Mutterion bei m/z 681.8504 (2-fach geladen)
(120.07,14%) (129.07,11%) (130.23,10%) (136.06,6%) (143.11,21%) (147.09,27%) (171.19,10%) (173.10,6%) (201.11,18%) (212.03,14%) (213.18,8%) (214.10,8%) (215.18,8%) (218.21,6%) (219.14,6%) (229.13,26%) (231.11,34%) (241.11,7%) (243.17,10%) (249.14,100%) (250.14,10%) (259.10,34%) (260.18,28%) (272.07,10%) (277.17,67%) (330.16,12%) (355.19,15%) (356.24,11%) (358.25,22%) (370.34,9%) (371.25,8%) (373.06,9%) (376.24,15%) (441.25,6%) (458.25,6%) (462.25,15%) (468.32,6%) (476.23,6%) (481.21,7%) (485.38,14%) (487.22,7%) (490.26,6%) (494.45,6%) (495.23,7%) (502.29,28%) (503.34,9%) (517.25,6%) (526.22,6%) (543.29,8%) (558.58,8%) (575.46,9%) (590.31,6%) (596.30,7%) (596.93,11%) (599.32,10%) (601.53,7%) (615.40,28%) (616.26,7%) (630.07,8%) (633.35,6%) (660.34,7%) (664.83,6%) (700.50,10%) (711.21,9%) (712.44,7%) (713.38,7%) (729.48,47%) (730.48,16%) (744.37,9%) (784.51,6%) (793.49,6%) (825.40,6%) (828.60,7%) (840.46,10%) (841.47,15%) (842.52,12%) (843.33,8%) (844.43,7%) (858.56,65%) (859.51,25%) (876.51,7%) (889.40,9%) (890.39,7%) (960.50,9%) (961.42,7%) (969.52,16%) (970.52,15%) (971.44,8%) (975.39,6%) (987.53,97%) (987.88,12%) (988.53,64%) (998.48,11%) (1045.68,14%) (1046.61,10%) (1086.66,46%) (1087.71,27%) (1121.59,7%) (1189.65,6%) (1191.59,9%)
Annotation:
  120.07 imm(F)
  129.07 y1-H2O
  147.09 y1
  243.17 y2-NH3
  249.14 a2
  259.10 b2-H2O
  277.17 b2
  358.25 b3-H2O
  370.34 y3-H2O
  376.24 b3
  485.38 y4-NH3 or y8-H2O^2
  487.22 b4-H2O
  494.45 y8^2
  502.29 y4
  503.34 y4 isotope
  615.40 y5
  729.48 y6
  730.48 y6 isotope
  840.46 y7-H2O
  841.47 y7-NH3
  858.56 y7
  859.51 y7 isotope
  969.52 y8-H2O
  975.39 b8
  987.53 y8
  1086.66 y9
  1087.71 y9 isotope
Top hit: EFVEENLNQLK
Probability: 0.99
Formula: C60H95N15O21 | Intensity explained: 51% | Bond coverage: 8 of 10 | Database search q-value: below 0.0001 | Observed mass: 1361.686 Da | Order not shown by the fragments: E1-F2, Q9-L10

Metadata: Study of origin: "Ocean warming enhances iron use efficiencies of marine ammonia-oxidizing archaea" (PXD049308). The sample was obtained from Nitrosopumilus maritimus SCM1. Recorded for this sample: strain: SCM1; material: whole cells; medium: trace metal clean medium with 1 mM ammonia. The sample was digested using trypsin. The mass spectrometer was Orbitrap Fusion. MS2 resolution: low (0.5 m/z tolerance).